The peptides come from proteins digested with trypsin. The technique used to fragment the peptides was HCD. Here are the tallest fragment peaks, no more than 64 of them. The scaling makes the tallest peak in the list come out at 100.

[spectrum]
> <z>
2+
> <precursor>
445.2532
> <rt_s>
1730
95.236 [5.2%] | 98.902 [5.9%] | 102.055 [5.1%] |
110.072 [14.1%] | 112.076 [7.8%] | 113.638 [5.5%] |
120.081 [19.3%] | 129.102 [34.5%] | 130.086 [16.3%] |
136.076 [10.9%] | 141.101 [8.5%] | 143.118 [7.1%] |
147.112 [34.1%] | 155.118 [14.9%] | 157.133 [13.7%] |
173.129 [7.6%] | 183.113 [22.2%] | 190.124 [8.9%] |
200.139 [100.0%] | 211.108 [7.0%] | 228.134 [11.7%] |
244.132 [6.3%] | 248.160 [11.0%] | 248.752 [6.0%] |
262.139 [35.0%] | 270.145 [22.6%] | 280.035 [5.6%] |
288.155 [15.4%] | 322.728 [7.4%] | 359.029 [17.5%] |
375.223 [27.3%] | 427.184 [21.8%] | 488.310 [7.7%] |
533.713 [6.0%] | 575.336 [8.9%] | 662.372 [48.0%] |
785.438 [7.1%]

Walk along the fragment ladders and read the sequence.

For the precursor at m/z 445.2532 in charge state 2+, the neutral mass is 888.492 Da.

y fragments, read from the C-terminus, starting with one water and one proton (19.018):
y1 147.112: +128.094 = K
y2 262.139: +115.027 = D
y3 375.223: +113.084 = L/I
y4 488.310: +113.087 = L/I
y5 575.336: +87.026 = S
y6 662.372: +87.036 = S
What remains between the final y ion and the whole peptide (MH+)? 227.13 = a gap that may be A + R, or L/I + N, or Q + V (this step gives no order)

What the steps support is {227.13}SSLLDK; they leave the rest open. Any L could be I.

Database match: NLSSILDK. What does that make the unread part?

NL weighs 227.127, for the gap of 227.13.
The whole peptide comes to 888.492 Da, against 888.492 measured.

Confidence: almost certain, 99%
Explained peaks: y1-H2O = 129.102, y1-NH3 = 130.086, y1 = 147.112, a2 = 200.139, b2-NH3 = 211.108, b2 = 228.134, y2-H2O = 244.132, y2 = 262.139, int LSS-H2O = 270.145, int LSS = 288.155, y3 = 375.223, y4 = 488.310, y5 = 575.336, y6 = 662.372